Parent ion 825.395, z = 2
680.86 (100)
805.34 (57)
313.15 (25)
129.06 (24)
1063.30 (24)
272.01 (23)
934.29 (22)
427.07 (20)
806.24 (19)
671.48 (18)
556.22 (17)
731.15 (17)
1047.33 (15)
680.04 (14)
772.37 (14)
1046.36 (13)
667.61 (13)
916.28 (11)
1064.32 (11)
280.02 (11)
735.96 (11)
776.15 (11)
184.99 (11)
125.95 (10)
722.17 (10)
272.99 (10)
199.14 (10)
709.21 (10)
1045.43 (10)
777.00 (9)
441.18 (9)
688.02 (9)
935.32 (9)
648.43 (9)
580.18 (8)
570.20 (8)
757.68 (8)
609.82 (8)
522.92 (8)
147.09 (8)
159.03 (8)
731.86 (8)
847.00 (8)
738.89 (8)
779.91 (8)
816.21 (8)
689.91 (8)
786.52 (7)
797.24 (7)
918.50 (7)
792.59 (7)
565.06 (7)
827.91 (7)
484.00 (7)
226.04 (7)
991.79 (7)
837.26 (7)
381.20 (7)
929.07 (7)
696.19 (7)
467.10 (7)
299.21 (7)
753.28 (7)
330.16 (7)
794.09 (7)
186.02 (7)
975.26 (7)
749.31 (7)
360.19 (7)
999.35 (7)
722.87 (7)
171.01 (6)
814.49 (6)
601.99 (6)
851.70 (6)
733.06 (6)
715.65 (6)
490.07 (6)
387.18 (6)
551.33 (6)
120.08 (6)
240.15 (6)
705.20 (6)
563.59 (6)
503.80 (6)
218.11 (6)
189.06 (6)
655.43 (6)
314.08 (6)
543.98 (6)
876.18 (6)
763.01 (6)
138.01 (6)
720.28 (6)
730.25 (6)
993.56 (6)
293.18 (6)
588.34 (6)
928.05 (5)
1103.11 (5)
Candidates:
1) STTPSIEEPSSSSAAAK: 99%
Chemical formula: C67H112N18O30; Theoretical neutral mass: 1648.7792 Da; Intensity explained: 36%; Backbone bonds with an ion: 9 of 16; Precursor neutral mass: 1648.775 Da
Peak labels:
m/z 680.86: y14^2
m/z 805.34: y9
m/z 129.06: y1-H2O
m/z 1063.30: y11
m/z 272.01: b3-H2O or y3-NH3
m/z 934.29: y10
m/z 806.24: y9 isotope
m/z 731.15: y15^2
m/z 1046.36: y11-NH3
m/z 916.28: y10-H2O
m/z 1064.32: y11 isotope
m/z 1045.43: y11-H2O
m/z 935.32: y10 isotope
m/z 147.09: y1
m/z 360.19: y4
m/z 171.01: b2-H2O
m/z 387.18: b4
m/z 218.11: y2
m/z 189.06: b2

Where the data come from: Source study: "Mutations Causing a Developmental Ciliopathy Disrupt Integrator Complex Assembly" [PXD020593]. The study covers Drosophila melanogaster and Homo sapiens. Conditions of this sample: strain: S2. The peptides result from digestion with trypsin. These spectra were measured on Orbitrap Fusion. Fragments were measured at unit resolution, so match them within 0.5 m/z.